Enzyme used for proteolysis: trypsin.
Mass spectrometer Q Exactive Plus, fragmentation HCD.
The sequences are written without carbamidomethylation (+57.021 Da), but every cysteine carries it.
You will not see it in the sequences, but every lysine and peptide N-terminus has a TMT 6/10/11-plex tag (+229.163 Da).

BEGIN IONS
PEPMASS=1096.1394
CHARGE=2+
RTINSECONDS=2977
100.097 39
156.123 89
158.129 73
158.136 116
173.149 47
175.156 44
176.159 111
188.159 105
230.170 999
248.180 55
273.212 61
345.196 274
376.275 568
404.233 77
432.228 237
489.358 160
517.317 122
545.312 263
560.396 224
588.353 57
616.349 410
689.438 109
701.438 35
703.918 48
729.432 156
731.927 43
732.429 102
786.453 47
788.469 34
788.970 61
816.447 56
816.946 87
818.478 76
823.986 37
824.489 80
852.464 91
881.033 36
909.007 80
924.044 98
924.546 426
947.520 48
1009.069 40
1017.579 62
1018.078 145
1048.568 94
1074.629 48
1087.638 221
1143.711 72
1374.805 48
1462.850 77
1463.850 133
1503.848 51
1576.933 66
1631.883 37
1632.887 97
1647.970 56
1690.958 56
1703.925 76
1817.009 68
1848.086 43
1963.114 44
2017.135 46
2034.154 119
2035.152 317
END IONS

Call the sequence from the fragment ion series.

Precursor neutral mass is 2190.264 Da (m/z 1096.1394, charge state 2+).

y ions: C-terminus first, starting mass water plus a proton (19.018):
y1 376.275: +357.257 = K(+229.16)
y2 489.358: +113.083 = L/I
y3 560.396: +71.038 = A
y4 689.438: +129.042 = E
y5 818.478: +129.040 = E
y6 947.520: +129.042 = E
y7 1048.568: +101.048 = T
y9 1462.850: +414.282 = a mass that would fit G + K(+229.16)
Taking the last y ion from MH+ leaves 728.42 = a gap (residues unknown)

b series, read from the N-terminus, starting from a proton (1.007):
b1 345.196: +344.189 = D with the terminal +229.16
b2 432.228: +87.032 = S
b3 545.312: +113.084 = L/I
b4 616.349: +71.037 = A
b5 729.432: +113.083 = L/I
b6 786.453: +57.021 = G
b7 1143.711: +357.258 = K(+229.16)
b ion 1631.883: +488.172 = a gap (residues unknown)
Subtract the last b ion from the whole peptide (MH+, less water): 541.38 = a gap (residues unknown)

Spectrum assigned to DSLALGKTEEEALK (calc. 2190.272 Da). The steps do not tell L from I, so the letters chosen there are not shown by the ladders.

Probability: 0.99
Fragment ions:
230.170: intact tag
345.196: b(1)
376.275: y(1)
404.233: a(2)
432.228: b(2)
489.358: y(2)
517.317: a(3)
545.312: b(3)
560.396: y(3)
588.353: a(4)
616.349: b(4)
689.438: y(4)
701.438: a(5)
729.432: b(5)
731.927: y(9)++
786.453: b(6)
788.469: y(10)++
788.970: y(10)++ M+1
816.447: b(11)++
816.946: b(11)++ M+1
818.478: y(5)
823.986: y(11)++
924.044: y(13)++
947.520: y(6)
1048.568: y(7)
1143.711: b(7)
1462.850: y(9)
1463.850: y(9) M+1
1631.883: b(11)